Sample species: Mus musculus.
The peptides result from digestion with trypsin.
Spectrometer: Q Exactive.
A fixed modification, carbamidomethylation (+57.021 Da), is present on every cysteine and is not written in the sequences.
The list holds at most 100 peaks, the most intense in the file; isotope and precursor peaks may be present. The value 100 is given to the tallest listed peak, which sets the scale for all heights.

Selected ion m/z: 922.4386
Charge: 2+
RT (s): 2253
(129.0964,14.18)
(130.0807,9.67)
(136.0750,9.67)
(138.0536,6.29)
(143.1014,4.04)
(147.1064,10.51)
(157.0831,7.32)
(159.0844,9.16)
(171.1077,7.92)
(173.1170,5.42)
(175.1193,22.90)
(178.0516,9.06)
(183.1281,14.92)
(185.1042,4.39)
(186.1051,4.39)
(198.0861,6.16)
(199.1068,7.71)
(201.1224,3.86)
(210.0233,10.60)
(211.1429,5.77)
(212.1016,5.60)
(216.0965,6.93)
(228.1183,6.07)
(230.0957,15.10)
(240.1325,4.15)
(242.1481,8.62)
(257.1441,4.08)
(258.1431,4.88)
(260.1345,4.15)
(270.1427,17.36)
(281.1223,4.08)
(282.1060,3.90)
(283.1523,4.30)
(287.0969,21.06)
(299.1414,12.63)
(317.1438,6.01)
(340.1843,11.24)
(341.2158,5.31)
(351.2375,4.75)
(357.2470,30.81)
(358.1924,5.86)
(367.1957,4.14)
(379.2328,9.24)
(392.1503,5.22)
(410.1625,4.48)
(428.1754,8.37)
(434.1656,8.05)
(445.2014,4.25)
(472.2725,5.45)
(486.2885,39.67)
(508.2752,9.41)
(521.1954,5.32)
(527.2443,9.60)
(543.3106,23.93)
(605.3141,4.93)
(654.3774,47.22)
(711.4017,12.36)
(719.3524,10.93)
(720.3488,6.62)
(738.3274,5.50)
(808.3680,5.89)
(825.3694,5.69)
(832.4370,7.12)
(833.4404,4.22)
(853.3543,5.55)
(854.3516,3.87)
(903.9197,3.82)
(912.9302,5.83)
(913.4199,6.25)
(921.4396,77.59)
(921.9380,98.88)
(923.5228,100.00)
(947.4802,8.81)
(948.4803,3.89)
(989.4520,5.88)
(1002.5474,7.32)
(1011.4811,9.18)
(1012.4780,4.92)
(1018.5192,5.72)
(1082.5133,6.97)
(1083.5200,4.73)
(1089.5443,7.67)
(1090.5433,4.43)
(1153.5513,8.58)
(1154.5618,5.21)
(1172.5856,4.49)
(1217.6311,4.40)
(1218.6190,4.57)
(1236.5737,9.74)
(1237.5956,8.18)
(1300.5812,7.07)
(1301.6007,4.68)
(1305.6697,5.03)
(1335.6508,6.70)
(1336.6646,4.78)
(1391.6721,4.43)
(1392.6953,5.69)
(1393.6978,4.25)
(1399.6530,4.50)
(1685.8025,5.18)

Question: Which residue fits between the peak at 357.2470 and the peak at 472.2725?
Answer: Taking the difference yields 115.0255, in agreement with aspartate (D), residue mass 115.0269.

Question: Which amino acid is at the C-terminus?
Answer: Lysine, symbol K.

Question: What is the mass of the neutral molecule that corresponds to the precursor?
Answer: Computed: 1842.863 Da. Method: (m/z − 1.00728) × 2.

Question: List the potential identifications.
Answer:
#1 QSTQVM(ox)AASM(ox)SAFDPLK (98%)

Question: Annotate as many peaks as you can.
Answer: 357.2470 y3, 472.2725 y4, 1011.4811 y9, 1082.5133 y10, 1153.5513 y11, 1300.5812 y12, 1399.6530 y13, 216.0965 b2, 317.1438 b3, 445.2014 b4, 947.4802 y9-CH4SO, 1018.5192 y10-CH4SO, 1089.5443 y11-CH4SO, 1335.6508 y13-CH4SO, 198.0861 b2-H2O, 428.1754 b4-NH3, 527.2443 b5-NH3, 913.4199 parent-H2O 2+, 948.4803 y9-CH4SO isotope, 1012.4780 y9 isotope, 1083.5200 y10 isotope, 1090.5433 y11-CH4SO isotope, 1154.5618 y11 isotope, 1336.6646 y13-CH4SO isotope